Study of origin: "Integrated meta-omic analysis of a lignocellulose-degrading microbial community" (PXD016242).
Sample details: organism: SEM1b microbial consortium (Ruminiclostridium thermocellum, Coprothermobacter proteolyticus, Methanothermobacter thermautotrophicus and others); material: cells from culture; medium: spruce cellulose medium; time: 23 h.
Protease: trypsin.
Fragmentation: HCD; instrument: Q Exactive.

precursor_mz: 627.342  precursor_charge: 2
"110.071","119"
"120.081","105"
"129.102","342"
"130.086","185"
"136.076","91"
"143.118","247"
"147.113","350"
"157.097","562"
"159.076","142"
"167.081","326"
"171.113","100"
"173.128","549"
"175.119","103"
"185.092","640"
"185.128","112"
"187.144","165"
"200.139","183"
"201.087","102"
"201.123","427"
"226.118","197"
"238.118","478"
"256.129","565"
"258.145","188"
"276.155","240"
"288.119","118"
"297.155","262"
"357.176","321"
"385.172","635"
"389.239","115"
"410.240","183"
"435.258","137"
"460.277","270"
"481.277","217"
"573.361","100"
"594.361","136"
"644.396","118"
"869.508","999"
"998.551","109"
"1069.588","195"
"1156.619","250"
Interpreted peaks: 147.113 = y1 | 276.155 = y2 | 389.239 = y3 | 460.277 = y4 | 573.361 = y5 | 644.396 = y6 | 869.508 = y8 | 435.258 = y8^2 | 998.551 = y9 | 1069.588 = y10 | 1156.619 = y11 | 185.092 = b2 | 256.129 = b3 | 385.172 = b4 | 129.102 = y1-18 | 130.086 = y1-17 | 258.145 = y2-18 | 167.081 = b2-18 | 238.118 = b3-18 | 157.097 = a2 | 357.176 = a4 | 159.076 = int. SA | 185.128 = int. AI | 201.087 = int. AE | 226.118 = int. PQ | 288.119 = int. SAE | 297.155 = int. PQA | 410.240 = int. PQAI | 481.277 = int. PQAIA | 594.361 = int. PQAIAI
Peptide: PSAEPQAIAIEK (high, 99%)
Modifications: none
Molecular formula: C55H92N14O19
Theoretical neutral mass: 1252.6663 Da
Bond coverage: 10 of 11
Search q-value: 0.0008
Protein: 3-oxoacyl-[acyl-carrier-protein] synthase 2 (fabF, B5Y774)
Protein positions: 267-278
Specificity: one end was not made by the enzyme
Residues whose order the peaks leave open: P5-Q6